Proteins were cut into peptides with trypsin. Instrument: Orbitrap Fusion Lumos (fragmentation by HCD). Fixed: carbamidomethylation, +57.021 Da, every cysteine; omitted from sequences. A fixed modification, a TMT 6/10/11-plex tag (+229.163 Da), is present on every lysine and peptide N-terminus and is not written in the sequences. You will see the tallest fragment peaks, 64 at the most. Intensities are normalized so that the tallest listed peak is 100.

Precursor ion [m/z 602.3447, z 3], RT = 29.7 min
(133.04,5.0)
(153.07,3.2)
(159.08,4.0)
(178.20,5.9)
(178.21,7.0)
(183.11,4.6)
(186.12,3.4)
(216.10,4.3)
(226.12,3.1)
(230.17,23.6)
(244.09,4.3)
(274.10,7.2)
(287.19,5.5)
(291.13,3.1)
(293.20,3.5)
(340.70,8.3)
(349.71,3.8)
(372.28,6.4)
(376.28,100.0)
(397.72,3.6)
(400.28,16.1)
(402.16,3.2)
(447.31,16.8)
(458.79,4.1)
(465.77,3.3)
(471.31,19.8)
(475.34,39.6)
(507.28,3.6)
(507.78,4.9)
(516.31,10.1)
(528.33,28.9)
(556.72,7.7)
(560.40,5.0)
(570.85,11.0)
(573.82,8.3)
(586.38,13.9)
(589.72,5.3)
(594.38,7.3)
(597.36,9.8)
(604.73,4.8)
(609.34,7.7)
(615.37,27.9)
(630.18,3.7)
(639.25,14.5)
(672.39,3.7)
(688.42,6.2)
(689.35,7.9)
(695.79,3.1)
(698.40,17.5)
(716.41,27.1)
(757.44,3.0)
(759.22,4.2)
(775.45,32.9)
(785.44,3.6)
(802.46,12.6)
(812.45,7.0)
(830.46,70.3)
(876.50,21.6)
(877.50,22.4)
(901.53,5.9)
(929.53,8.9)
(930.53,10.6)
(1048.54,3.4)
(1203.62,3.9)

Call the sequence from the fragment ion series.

The 3+ precursor ion, m/z 602.3447, has neutral mass 1804.012 Da.

y ladder as read from the C-terminus, with water plus a proton (19.018) as the base:
y1 376.28: +357.26 = K(+229.16)
y2 475.34: +99.06 = V
y(n) 775.45: +300.11 = a gap that may be H + Y, or N + W (this step gives no order)
y(n) 876.50: +101.05 = T
Going from the last y ion to the whole peptide (MH+): 928.52 = residues not identified by this step

Series: b; read from: N-terminus; start: a proton (1.007):
b1 287.19: +286.18 = G with the terminal +229.16
b2 400.28: +113.09 = L/I
b3 471.31: +71.03 = A
b4 528.33: +57.02 = G
b5 615.37: +87.04 = S
b6 716.41: +101.04 = T
b7 830.46: +114.05 = N
b8 929.53: +99.07 = V

Reading, N- to C-terminus: GLAGSTNVT[300.11 Da]VK (unresolved stretches are given as masses). Leu and Ile weigh the same, so both are written L.

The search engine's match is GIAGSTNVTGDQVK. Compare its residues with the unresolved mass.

300.11: GDQ, 300.107 by calculation
Whole peptide: calculated 1804.010 Da, measured 1804.012.

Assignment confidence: 99%
Peaks accounted for:
159.08: TG internal
216.10: TN internal
230.17: cleaved tag
244.09: DQ internal
274.10: TGD internal
287.19: b1+
372.28: a2+
376.28: y1+
400.28: b2+
402.16: TGDQ internal
471.31: b3+
475.34: y2+
528.33: b4+
586.38: y3-NH3+
597.36: b5-H2O+
615.37: b5+
688.42: a6+
698.40: b6-H2O+
716.41: b6+
757.44: y5-H2O+
775.45: y5+
802.46: a7+
812.45: b7-H2O+
830.46: b7+
876.50: y6+
877.50: y6+ 13C
901.53: a8+
929.53: b8+